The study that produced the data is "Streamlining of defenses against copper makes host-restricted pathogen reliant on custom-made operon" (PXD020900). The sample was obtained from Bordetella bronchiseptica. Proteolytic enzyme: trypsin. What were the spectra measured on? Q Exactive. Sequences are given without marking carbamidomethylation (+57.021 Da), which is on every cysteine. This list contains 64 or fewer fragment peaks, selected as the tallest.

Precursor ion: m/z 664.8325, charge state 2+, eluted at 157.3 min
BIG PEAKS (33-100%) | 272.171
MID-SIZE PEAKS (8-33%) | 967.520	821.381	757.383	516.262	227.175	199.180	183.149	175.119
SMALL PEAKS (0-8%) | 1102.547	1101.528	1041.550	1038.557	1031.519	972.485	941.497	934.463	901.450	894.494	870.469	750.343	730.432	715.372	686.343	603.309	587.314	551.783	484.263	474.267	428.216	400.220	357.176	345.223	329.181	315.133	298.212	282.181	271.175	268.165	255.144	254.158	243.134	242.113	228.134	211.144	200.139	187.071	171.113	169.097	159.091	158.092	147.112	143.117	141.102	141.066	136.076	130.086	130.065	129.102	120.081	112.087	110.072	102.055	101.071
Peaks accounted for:
y1 175.12
y2 272.17
y5 587.31
y6 715.37
y7 901.45
y8 972.49
y9 1101.53
b3 228.13
b4 357.18
b5 428.22
y1-NH3 158.09
y2-H2O 254.16
y2-NH3 255.14
a3 200.14
a4 329.18
a5 400.22
internal GI-CO 143.12
internal GI 171.11
internal IE 243.13
Imm-Q 101.07
Imm-E 102.06
Imm-R-NH3 112.09
Imm-W 159.09
First choice: GGIEAWQSLDPR (0.99)
Modified residues: none
Precursor error: -1.2 ppm
Bond coverage: 7 of 11
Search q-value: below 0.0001
Protein's organism: Bordetella bronchiseptica
Observed mass: 1327.650 Da
Stretches of unproven order: G1-I3, S8-D10
Another precursor seems to contribute: LLAPIAM(ox)EEGLR, charge 2, m/z 664.86; its peaks: b2 227.18, b3 298.21, y3 345.22, y4 474.27, y5 603.31, y6 750.34, y7 821.38, y8 934.46, y9 1031.52, y10 1102.55